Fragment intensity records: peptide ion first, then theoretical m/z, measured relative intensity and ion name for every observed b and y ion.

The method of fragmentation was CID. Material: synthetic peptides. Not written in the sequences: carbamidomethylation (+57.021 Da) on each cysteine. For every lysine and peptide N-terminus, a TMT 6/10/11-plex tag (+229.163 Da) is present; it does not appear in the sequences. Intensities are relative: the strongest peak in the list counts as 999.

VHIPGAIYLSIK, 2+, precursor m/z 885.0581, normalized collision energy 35
```
1190.73 999 [y9]
579.38 470 [b3]
466.30 360 [b2]
852.54 230 [y5]
329.24 120 [b1]
1440.88 110 [y11]
376.28 80 [y1]
576.39 70 [y3]
1303.82 70 [y10]
689.48 40 [y4]
489.36 30 [y2]
720.94 30 [y11++]
804.49 30 [b6]
965.62 30 [y6]
1193.72 30 [b9]
1393.84 30 [b11]
595.87 20 [y9++]
640.88 20 [b10++]
917.58 20 [b7]
1036.66 20 [y7]
1080.64 20 [b8]
1093.68 20 [y8]
1280.76 20 [b10]
652.41 10 [y10++]
```

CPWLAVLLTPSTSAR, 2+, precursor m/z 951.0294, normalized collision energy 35
```
1511.86 999 [y14]
1115.64 480 [y11]
857.45 400 [b5]
390.20 320 [b1]
786.42 310 [b4]
1069.61 290 [b7]
832.45 280 [y8]
618.32 270 [y6]
1044.60 260 [y10]
1182.69 220 [b8]
719.37 190 [y7]
673.33 180 [b3]
1283.74 180 [b9]
1228.73 170 [y12]
956.52 160 [b6]
1414.81 50 [y13]
473.27 40 [y9++]
558.32 40 [y11++]
1467.82 40 [b11]
614.87 30 [y12++]
487.25 20 [b2]
707.91 20 [y13++]
756.43 20 [y14++]
1726.94 20 [b14]
416.73 10 [y8++]
```

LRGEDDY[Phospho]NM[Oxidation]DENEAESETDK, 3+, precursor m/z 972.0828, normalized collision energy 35
```
767.81 999 [b10++]
808.42 969 [y5]
1053.91 919 [b15++]
953.87 849 [b13++]
1008.50 559 [y7]
937.47 500 [y6]
1269.99 500 [b19++]
832.33 430 [b11++]
458.24 400 [b6++]
592.35 400 [y3]
989.39 390 [b14++]
800.45 380 [b5]
889.35 340 [b12++]
376.28 330 [y1]
1161.95 300 [b17++]
1380.63 300 [y10]
721.39 250 [y4]
1251.59 240 [y9]
915.47 230 [b6]
400.73 200 [b5++]
1137.55 150 [y8]
491.30 140 [y2]
1097.43 130 [b16++]
636.78 110 [b8++]
685.42 90 [b4]
710.29 90 [b9++]
579.76 80 [b7++]
1212.47 80 [b18++]
1272.55 70 [b8]
1495.66 70 [y11]
499.36 60 [b2]
1158.50 60 [b7]
1057.90 50 [y15++]
1534.61 50 [b10]
343.25 40 [b1]
1999.77 40 [y14]
556.38 30 [b3]
821.85 30 [y12++]
1000.39 30 [y14++]
1208.45 30 [y18++]
626.30 20 [y9++]
878.87 20 [y13++]
1179.94 20 [y17++]
1286.50 20 [y19++]
1419.58 20 [b9]
1663.65 20 [b11]
748.33 10 [y11++]
1115.41 10 [y16++]
```

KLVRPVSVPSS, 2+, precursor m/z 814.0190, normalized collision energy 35
```
761.50 999 [b10++]
669.46 929 [b8++]
619.92 629 [b7++]
1337.90 380 [b8]
799.58 290 [b3]
587.43 240 [b1]
1040.61 240 [y10]
717.98 160 [b9++]
955.68 140 [b4]
700.51 130 [b2]
828.46 120 [y8]
927.53 110 [y9]
290.13 100 [y3]
576.41 90 [b6++]
672.36 80 [y7]
1151.80 50 [b6]
1238.83 40 [b7]
389.20 20 [y4]
464.27 20 [y9++]
526.87 20 [b5++]
575.30 10 [y6]
```

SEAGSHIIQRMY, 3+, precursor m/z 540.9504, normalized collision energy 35
```
399.70 999 [b6++]
710.37 749 [y5]
456.24 440 [b7++]
480.76 360 [y7++]
661.34 310 [b5]
823.45 300 [y6]
597.28 210 [y4]
588.30 160 [y10++]
446.24 130 [b2]
512.78 130 [b8++]
720.38 90 [b11++]
798.39 90 [b6]
469.22 70 [y3]
574.30 70 [b4]
517.28 40 [b3]
576.81 40 [b9++]
654.86 40 [b10++]
182.08 30 [y1]
524.27 20 [y8++]
412.23 10 [y6++]
552.78 10 [y9++]
652.82 10 [y11++]
```

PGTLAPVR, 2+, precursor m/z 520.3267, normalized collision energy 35
```
669.41 999 [b5]
865.53 460 [b7]
598.38 350 [b4]
175.12 250 [y1]
485.29 130 [b3]
713.43 120 [y7]
371.24 110 [y3]
442.28 110 [y4]
555.36 110 [y5]
656.41 100 [y6]
766.47 90 [b6]
384.24 70 [b2]
274.19 10 [y2]
```

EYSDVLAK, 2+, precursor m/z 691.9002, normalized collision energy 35
```
724.34 999 [b4]
659.47 799 [y4]
447.31 290 [y2]
1024.59 290 [y7]
823.40 280 [b5]
560.40 270 [y3]
936.49 270 [b6]
376.28 250 [y1]
359.21 230 [b1]
861.52 220 [y6]
1007.52 210 [b7]
522.28 150 [b2]
774.49 110 [y5]
609.31 80 [b3]
330.24 10 [y4++]
```

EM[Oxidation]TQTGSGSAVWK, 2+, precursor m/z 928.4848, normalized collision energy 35
```
562.36 999 [y2]
1294.61 790 [b11]
1020.57 627 [y8]
836.40 604 [b5]
376.28 418 [y1]
1121.62 418 [y9]
1480.69 302 [b12]
661.42 279 [y3]
735.35 256 [b4]
876.51 256 [y6]
359.21 232 [b1]
1195.55 232 [b10]
1350.72 232 [y11]
732.46 209 [y4]
749.38 186 [y12++]
819.49 186 [y5]
1249.67 186 [y10]
561.31 163 [y9++]
963.55 139 [y7]
980.46 139 [b7]
1497.76 139 [y12]
675.86 116 [y11++]
1037.48 116 [b8]
607.30 93 [b3]
1124.51 93 [b9]
506.25 70 [b2]
893.42 70 [b6]
```

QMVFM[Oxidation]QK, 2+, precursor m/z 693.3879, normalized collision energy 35
```
588.34 999 [b3]
358.23 500 [b1]
489.27 500 [b2]
735.41 500 [b4]
1028.55 500 [y6]
```

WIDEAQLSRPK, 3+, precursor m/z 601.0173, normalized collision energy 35
```
514.82 999 [y7++]
579.35 989 [y8++]
644.36 769 [b3]
473.33 719 [y2]
773.40 360 [b4]
664.86 330 [b9++]
636.86 200 [y9++]
693.40 200 [y10++]
972.50 180 [b6]
416.25 130 [b1]
844.44 110 [b5]
529.33 90 [b2]
376.28 80 [y1]
358.73 50 [y4++]
415.28 50 [y5++]
479.31 40 [y6++]
829.55 40 [y5]
1085.58 40 [b7]
315.22 30 [y3++]
716.46 30 [y4]
188.64 20 [y1++]
237.17 20 [y2++]
629.43 20 [y3]
713.39 20 [b10++]
1028.64 20 [y7]
1172.61 20 [b8]
1157.68 10 [y8]
```

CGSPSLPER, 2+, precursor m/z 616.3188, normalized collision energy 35
```
831.42 999 [b6]
1057.52 579 [b8]
842.44 480 [y8]
534.25 400 [b3]
698.38 400 [y6]
718.34 340 [b5]
390.20 230 [b1]
401.21 220 [y3]
601.33 200 [y5]
785.42 170 [y7]
447.22 110 [b2]
175.12 70 [y1]
514.30 70 [y4]
304.16 20 [y2]
928.48 20 [b7]
393.21 10 [y7++]
631.31 10 [b4]
```